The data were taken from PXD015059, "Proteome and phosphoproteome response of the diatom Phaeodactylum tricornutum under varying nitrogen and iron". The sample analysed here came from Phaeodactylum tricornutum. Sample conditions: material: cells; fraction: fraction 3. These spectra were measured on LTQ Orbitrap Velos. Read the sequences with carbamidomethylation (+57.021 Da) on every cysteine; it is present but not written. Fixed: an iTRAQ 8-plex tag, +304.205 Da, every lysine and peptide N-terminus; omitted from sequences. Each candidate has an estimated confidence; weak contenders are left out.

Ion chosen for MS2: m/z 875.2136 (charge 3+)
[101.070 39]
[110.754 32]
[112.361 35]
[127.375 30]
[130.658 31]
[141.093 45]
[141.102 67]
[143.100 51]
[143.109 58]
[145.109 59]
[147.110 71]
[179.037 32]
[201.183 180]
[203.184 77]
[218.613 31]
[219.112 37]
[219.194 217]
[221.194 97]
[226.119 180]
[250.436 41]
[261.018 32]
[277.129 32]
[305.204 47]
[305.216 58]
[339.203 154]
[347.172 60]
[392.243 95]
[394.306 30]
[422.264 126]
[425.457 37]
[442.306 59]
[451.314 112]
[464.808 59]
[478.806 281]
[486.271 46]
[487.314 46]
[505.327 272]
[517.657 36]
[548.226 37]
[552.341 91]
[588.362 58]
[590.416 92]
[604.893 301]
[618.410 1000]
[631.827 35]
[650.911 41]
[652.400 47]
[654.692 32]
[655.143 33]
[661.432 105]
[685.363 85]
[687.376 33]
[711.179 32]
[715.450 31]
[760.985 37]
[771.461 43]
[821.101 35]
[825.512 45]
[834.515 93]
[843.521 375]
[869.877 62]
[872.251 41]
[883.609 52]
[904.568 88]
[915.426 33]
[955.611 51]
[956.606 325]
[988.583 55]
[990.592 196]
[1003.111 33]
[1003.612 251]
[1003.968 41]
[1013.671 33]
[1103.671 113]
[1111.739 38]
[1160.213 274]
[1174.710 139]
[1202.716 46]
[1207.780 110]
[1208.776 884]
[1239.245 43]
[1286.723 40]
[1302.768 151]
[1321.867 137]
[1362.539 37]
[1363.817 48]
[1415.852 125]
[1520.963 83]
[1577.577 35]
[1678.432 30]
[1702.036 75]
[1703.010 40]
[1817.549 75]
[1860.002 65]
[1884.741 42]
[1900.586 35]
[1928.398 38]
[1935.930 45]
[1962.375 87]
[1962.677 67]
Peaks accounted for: 618.410 = b3, 1208.776 = y5, 843.521 = b5, 956.606 = b6, 604.893 = y5^2, 505.327 = b2, 1003.612 = y12^2, 226.119 = internal PQ, 339.203 = internal LPQ, 1302.768 = b9, 1174.710 = b8, 1321.867 = y6, 1415.852 = b10, 1103.671 = b7, 451.314 = y1, 661.432 = y6^2, 392.243 = b1, 834.515 = y9^2, 590.416 = a3, 685.363 = internal PQIFAQ, 1520.963 = y8, 347.172 = internal FAQ, 442.306 = y2^2, 305.216 = intact tag, 883.609 = y2, 487.314 = b2-H2O, 486.271 = internal PQIF, 825.512 = b5-H2O, 101.070 = Imm-Q, 219.112 = internal FA, 760.985 = y8^2
Match: SLLPQIFAQLPVEKK
Probability: 99%
Molecular formula: C102[13C]21H207N28[15N]3O30
Monoisotopic mass: 2622.6241 Da
Intensity explained: 56%
Bonds covered: 11 of 14
Order taken from the database: P4-Q5, P11-E13